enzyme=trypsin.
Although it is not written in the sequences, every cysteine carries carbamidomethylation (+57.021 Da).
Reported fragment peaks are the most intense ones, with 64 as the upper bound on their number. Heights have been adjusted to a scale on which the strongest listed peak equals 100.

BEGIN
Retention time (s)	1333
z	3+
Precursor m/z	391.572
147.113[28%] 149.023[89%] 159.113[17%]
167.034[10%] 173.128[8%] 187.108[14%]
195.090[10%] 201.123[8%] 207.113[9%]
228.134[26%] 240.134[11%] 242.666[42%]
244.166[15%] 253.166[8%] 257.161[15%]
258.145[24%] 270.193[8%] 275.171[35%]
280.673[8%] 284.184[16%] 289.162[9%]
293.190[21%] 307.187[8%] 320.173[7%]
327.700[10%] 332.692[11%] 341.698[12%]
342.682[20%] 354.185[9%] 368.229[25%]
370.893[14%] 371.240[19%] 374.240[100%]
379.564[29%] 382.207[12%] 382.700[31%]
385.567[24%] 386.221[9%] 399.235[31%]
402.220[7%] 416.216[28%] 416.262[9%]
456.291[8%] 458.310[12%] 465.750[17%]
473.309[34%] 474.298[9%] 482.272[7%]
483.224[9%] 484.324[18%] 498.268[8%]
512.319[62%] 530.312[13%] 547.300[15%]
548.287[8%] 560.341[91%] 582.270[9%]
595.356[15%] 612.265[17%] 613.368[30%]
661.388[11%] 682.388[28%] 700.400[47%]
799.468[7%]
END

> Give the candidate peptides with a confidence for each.
IRELTSVVQK
Conf.: 0.99

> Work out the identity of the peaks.
y1 = 147.113; internal SV-CO = 159.113; internal SV = 187.108; internal VQ = 228.134; b2-NH3 = 253.166; y2-H2O = 257.161; y2-NH3 = 258.145; b2 = 270.193; y2 = 275.171; y5²⁺ = 280.673; b5²⁺ = 307.187; b6-H2O²⁺ = 341.698; a3 = 371.240; y3 = 374.240; b3-NH3 = 382.207; prec-H2O³⁺ = 385.567; b3 = 399.235; y4 = 473.309; a4 = 484.324; b4 = 512.319; y9²⁺ = 530.312; y5 = 560.341; b5-H2O = 595.356; b5 = 613.368; y6 = 661.388; b6-H2O = 682.388; b6 = 700.400; b7 = 799.468